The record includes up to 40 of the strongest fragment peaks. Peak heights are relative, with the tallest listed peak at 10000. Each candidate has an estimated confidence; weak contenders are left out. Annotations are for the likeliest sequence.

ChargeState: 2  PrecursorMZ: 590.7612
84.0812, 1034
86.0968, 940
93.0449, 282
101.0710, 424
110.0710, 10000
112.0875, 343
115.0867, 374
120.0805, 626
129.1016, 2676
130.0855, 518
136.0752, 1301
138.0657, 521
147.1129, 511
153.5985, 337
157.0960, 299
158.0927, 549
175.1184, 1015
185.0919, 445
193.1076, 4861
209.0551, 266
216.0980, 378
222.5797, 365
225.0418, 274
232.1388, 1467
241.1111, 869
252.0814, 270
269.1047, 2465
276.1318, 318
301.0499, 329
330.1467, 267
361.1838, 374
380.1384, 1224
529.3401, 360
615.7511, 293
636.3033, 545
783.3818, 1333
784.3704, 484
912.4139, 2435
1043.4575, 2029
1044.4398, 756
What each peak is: imm. Q (101.0710), imm. H (110.0710), imm. R-NH3 (112.0875), imm. F (120.0805), y1-NH3 (158.0927), y1 (175.1184), y2 (232.1388), a2 (241.1111), b2 (269.1047), int FQ (276.1318), y3 (361.1838), b3-H2O (380.1384), y5 (636.3033), y6 (783.3818), y7 (912.4139), y8 (1043.4575)
Putative IDs:
1) HMEFFQEGR - very high, 99%
Elemental formula: C52H73N15O15S; Matched intensity: 59%; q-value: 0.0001; Protein match: Spore protein YkvP/CgeB glycosyl transferase-like domain-containing protein (NITMOv2_3504, A0A0K2GG22); Protein positions: 280-288; Observed mass: 1179.508 Da

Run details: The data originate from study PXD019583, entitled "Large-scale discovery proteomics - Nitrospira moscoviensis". Species sampled: Nitrospira moscoviensis. The sample: run type: fraction series; strain: M-1; genome: NZ_CP011801.1; material: cells; medium: NOB mineral salts medium with nitrite; setting: membrane bioreactor, steady state; extract: soluble protein fraction, high pH reversed-phase fractionated; fraction: high pH fraction 4. Peptides were produced with trypsin as the protease. What were the spectra measured on? Q Exactive.